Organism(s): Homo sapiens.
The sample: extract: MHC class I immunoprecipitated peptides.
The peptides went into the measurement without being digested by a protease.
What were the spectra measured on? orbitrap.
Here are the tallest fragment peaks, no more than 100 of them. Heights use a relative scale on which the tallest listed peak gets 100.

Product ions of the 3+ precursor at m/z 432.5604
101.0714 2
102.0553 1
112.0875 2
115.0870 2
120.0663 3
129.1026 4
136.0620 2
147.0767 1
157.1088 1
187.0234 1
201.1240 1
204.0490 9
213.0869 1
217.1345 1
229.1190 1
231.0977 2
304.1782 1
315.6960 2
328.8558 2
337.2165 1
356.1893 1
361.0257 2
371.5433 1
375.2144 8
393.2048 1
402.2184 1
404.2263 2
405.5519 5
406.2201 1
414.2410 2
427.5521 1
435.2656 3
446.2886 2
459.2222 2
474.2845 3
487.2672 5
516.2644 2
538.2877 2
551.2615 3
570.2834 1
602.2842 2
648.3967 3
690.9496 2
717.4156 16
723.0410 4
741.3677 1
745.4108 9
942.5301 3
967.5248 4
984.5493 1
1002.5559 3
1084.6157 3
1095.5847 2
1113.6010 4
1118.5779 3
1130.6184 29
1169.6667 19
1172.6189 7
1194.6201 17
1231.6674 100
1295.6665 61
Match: RFAVRDM(+15.99)RQT (probable)
Modified residues: oxidation on M7; Calculated monoisotopic mass: 1294.6564 Da; Precursor error: +2.3 ppm; Intensity explained: 34%; Bond coverage: 8 of 9; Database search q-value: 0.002; Residues whose order the peaks leave open: R8-Q9
Assignments:
| m/z | ion |
|---|---|
| 120.0663 | y1 |
| 404.2263 | y3 |
| 551.2615 | y4 |
| 570.2834 | y9^2 |
| 304.1782 | b2 |
| 375.2144 | b3 |
| 474.2845 | b4 |
| 315.6960 | b5^2 |
| 745.4108 | b6 |
| 102.0553 | y1-H2O |
| 231.0977 | y2-NH3 |
| 487.2672 | y4-CH4SO |
| 538.2877 | y9-CH4SO^2 |
| 984.5493 | b8-CH4SO |
| 516.2644 | b8-NH3^2 |
| 446.2886 | a4 |
| 717.4156 | a6 |
| 1295.6665 | precursor |
| 101.0714 | immonium Q |
| 112.0875 | immonium R-NH3 |